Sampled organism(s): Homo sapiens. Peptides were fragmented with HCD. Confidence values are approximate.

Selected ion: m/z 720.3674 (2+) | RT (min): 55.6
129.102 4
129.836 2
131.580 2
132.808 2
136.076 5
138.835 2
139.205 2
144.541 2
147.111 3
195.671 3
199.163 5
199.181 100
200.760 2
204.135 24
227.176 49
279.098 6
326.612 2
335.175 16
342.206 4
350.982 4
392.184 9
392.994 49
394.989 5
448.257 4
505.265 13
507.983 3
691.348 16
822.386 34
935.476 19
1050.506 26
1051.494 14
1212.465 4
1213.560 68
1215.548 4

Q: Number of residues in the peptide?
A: It contains 12 residues.

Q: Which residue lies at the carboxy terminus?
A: Lysine (K).

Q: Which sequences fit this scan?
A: IIYDIMNELMGK
Confidence in the match: confident

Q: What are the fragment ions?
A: 147.111 (y1); 204.135 (y2); 335.175 (y3); 448.257 (y4); 691.348 (y6); 822.386 (y7); 935.476 (y8); 1050.506 (y9); 1213.560 (y10); 227.176 (b2); 505.265 (b4); 129.102 (y1-H2O); 199.181 (a2); 279.098 (internal YD); 392.184 (internal IYD); 136.076 (imm(Y))

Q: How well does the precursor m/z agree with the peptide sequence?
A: The theoretical value, m/z 720.3673, yields a relative error of +0.2 ppm.